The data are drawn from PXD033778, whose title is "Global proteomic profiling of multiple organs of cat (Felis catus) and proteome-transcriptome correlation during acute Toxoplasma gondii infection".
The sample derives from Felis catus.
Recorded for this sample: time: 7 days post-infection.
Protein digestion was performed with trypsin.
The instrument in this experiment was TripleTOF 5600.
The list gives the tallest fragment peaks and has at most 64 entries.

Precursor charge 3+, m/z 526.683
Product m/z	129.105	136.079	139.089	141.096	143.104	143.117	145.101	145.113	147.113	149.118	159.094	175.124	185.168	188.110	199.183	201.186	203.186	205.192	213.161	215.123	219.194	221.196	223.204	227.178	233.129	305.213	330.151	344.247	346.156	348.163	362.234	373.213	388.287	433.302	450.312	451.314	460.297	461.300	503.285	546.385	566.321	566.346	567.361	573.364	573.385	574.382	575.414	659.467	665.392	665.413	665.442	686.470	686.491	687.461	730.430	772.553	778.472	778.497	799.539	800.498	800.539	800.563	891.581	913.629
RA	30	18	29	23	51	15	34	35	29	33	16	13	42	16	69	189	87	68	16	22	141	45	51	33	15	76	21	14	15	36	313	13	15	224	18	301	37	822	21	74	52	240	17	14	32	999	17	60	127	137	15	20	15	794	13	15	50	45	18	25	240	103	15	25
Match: [iTRAQ8plex]-GVILLIVDK[iTRAQ8plex]
Conf.: very high, 99%
Modifications: an iTRAQ 8-plex tag on the N-terminus and an iTRAQ 8-plex tag on K9
Formula: C60[13C]14H132N16[15N]2O18
Theoretical neutral mass: 1577.0377 Da
Backbone bonds with an ion: 8 of 8
Species: Felis catus
Measured neutral mass: 1577.027 Da
Order not shown by the fragments: none
Explained peaks:
* 213.161 = int VI
* 227.178 = int IL
* 305.213 = cleaved tag
* 362.234 = b1
* 433.302 = a2
* 451.314 = y1
* 461.300 = b2
* 546.385 = a3
* 566.346 = y2
* 574.382 = b3
* 665.413 = y3
* 687.461 = b4
* 778.497 = y4
* 800.563 = b5
* 891.581 = y5
* 913.629 = b6